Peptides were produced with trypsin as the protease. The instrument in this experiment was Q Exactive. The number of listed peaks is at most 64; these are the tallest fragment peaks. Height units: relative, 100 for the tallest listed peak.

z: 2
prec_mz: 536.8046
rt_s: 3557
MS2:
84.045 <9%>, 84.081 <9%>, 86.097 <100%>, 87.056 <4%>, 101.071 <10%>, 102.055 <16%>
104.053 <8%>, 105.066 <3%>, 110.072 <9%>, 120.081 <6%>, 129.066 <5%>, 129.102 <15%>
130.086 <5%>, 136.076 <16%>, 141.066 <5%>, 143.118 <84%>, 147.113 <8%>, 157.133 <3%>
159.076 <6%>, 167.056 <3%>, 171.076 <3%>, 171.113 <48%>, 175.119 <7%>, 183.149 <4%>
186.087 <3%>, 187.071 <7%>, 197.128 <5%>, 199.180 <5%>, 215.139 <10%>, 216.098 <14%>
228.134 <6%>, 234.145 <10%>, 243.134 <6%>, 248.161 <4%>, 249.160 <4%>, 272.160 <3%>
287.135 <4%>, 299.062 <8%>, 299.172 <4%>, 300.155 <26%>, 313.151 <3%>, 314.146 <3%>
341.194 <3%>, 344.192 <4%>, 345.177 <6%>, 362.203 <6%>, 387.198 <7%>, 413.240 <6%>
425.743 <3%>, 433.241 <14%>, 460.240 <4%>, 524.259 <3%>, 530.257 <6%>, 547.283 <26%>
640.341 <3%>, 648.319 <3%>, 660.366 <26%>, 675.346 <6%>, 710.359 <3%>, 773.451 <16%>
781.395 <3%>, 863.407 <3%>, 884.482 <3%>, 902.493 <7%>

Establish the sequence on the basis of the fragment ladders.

The precursor ion (m/z 536.8046, charge 2+) has a neutral mass of 1071.595 Da.

y series | from C-terminus | start H2O + H+ (19.018):
y1 147.113: +128.095 = K
y2 234.145: +87.032 = S
y3 362.203: +128.058 = Q
y4 433.241: +71.038 = A
y5 547.283: +114.042 = N
y6 660.366: +113.083 = L/I
y7 773.451: +113.085 = L/I
y8 902.493: +129.042 = E
From the final y ion to the whole peptide (MH+): 170.11 = perhaps A + V, or G + L/I (order unknown)

The b-ion series, read from the N-terminus, with a start of 1.007 (one proton):
b2 171.113: +170.106 = perhaps A + V, or G + L/I (order unknown)
b3 300.155: +129.042 = E
b4 413.240: +113.085 = L/I

Putting the steps together: {170.106}ELLNAQSK. This is not a full sequence. Each L may be isoleucine.

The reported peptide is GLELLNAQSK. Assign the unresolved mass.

170.106: GL, 170.106 by calculation
Its calculated mass is 1071.592 Da, and the precursor gives 1071.595.

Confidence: 0.99
Annotated peaks:
- y1, 147.113
- y2, 234.145
- y3, 362.203
- y4, 433.241
- y5, 547.283
- y6, 660.366
- y7, 773.451
- y8, 902.493
- b2, 171.113
- b3, 300.155
- b4, 413.240
- y1-H2O, 129.102
- y1-NH3, 130.086
- y3-H2O, 344.192
- y3-NH3, 345.177
- y5-NH3, 530.257
- y8-H2O, 884.482
- a2, 143.118
- a3, 272.160
- int. NA, 186.087
- int. LE-CO, 215.139
- int. QS, 216.098
- int. LN, 228.134
- int. LE, 243.134
- int. AQS, 287.135
- int. LNA, 299.172
- int. NAQ, 314.146
- imm E-H2O, 84.045
- imm K-NH3, 84.081
- imm L/I, 86.097
- imm N, 87.056
- imm Q, 101.071
- imm E, 102.055